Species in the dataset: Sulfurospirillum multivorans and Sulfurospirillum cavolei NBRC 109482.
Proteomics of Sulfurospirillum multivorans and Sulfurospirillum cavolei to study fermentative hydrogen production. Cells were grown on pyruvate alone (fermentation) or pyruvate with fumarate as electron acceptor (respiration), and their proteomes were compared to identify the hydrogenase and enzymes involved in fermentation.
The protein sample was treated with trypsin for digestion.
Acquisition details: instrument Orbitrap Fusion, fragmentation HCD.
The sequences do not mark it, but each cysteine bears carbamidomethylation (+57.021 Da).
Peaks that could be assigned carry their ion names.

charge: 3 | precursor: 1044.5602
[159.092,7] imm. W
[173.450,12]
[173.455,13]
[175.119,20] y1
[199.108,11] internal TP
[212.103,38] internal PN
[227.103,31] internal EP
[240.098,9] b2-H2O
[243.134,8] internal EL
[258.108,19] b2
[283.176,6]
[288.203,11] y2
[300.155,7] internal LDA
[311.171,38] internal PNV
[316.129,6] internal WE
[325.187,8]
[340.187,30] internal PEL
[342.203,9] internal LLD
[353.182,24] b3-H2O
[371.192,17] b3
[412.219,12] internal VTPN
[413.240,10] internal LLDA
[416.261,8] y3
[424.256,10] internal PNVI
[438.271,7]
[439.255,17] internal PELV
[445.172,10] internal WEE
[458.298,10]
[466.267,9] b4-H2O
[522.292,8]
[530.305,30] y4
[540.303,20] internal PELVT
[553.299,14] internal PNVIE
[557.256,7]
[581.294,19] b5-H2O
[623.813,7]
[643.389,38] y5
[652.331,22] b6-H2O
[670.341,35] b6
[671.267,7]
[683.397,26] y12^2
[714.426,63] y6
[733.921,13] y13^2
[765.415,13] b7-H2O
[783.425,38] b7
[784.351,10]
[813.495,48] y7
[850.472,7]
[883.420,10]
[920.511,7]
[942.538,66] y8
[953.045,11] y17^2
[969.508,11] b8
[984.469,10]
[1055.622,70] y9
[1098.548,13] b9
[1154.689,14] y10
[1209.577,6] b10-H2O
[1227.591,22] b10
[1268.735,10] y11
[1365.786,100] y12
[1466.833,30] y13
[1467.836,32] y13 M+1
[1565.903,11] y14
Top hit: EQLLDAIWEEPELVTPNVIEVAINQIR
How sure: 99%
Lower-ranked matches: none found
Modified residues: none; Monoisotopic mass: 3130.6550 Da; Precursor error: +1.2 ppm; Explained intensity: 90%; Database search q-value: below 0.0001; Protein: Two-component system response regulator (SMUL_0314, A0AA86AJC0); Residues: 169-195; Protein's organism: Sulfurospirillum multivorans